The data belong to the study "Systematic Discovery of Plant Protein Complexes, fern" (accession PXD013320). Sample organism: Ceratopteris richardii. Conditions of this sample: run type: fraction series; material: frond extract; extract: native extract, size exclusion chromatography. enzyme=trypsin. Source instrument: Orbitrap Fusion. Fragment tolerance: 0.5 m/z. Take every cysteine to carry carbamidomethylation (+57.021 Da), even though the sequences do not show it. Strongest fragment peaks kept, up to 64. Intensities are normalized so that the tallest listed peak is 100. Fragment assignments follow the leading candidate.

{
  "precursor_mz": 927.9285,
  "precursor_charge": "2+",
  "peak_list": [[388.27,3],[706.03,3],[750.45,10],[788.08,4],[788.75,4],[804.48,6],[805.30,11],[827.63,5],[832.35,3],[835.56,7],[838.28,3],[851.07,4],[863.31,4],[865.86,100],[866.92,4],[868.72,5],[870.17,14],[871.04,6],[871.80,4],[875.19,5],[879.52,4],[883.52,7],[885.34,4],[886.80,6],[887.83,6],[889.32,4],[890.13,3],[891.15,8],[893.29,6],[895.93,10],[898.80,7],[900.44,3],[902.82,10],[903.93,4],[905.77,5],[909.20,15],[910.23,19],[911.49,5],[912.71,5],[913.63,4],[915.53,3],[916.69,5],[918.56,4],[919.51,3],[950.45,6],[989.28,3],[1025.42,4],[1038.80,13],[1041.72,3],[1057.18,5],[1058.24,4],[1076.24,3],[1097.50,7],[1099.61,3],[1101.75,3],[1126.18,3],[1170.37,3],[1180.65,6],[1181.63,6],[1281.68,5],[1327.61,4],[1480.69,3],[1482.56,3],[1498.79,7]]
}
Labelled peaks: y3 at 388.27 | y7 at 835.56 | y8 at 950.45 | y9 at 1097.50 | y11 at 1327.61 | y13 at 1498.79 | b11 at 1281.68 | y13-H2O at 1480.69
Shortlist:
* DLQGNDDFDNFADIKK - 99%
Mods: none; Matched intensity: 9%; Bond coverage: 7 of 15; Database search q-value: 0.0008; Source protein: Lipoxygenase (KP509_04G079300, A0A8T2UUN2); Location: 295-310; Protein's organism: Ceratopteris richardii